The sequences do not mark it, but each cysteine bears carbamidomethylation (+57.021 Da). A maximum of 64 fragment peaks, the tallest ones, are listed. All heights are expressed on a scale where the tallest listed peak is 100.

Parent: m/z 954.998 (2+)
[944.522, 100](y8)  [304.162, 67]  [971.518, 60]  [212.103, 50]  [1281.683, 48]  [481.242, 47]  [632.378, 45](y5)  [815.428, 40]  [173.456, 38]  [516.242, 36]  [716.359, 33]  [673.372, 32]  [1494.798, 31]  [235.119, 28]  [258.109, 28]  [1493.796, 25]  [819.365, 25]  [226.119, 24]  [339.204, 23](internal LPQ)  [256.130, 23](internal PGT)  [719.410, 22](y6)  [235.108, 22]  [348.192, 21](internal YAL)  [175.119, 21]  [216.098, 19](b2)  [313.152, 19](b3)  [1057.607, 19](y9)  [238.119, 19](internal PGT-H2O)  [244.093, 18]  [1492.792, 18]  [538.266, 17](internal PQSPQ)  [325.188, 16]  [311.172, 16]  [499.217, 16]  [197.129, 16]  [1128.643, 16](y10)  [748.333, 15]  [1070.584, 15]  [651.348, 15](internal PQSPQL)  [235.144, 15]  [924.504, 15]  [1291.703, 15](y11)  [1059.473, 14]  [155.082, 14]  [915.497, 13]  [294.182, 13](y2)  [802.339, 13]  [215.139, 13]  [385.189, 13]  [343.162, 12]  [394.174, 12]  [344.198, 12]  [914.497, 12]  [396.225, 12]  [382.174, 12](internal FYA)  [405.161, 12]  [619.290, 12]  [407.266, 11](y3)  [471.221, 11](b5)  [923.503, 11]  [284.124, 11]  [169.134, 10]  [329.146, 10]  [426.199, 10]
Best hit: TNPGTFYALPQSPQLFK - 0.99
Modified residues: none
Molecular formula: C90H133N21O25
Matched intensity: 29%
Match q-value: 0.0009
Protein: Aspartate--tRNA ligase (aspS, Q8RGJ4)
Residues: 188-204
Neutral mass: 1907.981 Da
Residues whose order the peaks leave open: T1-N2, G4-T5, P10-Q11, P13-Q14, F16-K17

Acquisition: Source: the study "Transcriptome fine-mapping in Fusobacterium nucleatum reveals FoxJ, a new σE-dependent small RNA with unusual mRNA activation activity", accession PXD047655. The sample was prepared from Fusobacterium nucleatum subsp. nucleatum ATCC 23726. Sample conditions: strain: ATCC 23726; material: cells; genome: NZ_CP028109.1. Peptides were produced with trypsin as the protease. Measured on Orbitrap Fusion (HCD).